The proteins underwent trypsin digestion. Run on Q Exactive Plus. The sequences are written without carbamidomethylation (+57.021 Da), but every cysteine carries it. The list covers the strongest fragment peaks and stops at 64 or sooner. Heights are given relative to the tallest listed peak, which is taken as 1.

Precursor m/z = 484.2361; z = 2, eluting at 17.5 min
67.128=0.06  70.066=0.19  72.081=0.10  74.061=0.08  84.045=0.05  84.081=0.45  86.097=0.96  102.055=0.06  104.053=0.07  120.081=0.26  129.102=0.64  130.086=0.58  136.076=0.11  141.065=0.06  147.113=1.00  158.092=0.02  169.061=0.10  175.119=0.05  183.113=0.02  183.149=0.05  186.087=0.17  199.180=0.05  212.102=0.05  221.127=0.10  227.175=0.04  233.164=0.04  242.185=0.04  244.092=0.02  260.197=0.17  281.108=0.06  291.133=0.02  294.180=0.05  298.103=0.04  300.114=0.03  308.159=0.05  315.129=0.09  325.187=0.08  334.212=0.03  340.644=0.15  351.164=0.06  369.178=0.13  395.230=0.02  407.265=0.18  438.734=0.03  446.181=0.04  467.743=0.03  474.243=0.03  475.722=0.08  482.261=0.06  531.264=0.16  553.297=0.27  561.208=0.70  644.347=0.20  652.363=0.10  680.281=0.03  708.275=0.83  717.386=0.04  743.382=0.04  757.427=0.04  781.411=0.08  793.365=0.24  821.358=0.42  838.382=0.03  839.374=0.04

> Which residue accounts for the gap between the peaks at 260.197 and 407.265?
A gap of 147.068 fits phenylalanine (F), residue mass 147.068.

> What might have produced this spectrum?
CREDFLK - 0.85; or other - 0.15

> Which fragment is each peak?
84.045 is imm. E-H2O | 84.081 is imm. K-NH3 | 86.097 is imm. L/I | 102.055 is imm. E | 120.081 is imm. F | 129.102 is y1-H2O | 130.086 is y1-NH3 | 147.113 is y1 | 242.185 is y2-H2O | 260.197 is y2 | 281.108 is b4^2+ | 300.114 is b2-NH3 | 407.265 is y3 | 446.181 is b3 | 475.722 is precursor-NH3^2+ | 561.208 is b4 | 680.281 is a5 | 708.275 is b5 | 793.365 is a6 | 821.358 is b6

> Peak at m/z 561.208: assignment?
Ion: b4. m/z: 561.208. Corresponds to the first 4 residues (CRED), charge 1+.

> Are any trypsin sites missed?
Total missed: 1 (after R2).

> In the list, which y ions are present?
y1, y2 and y3.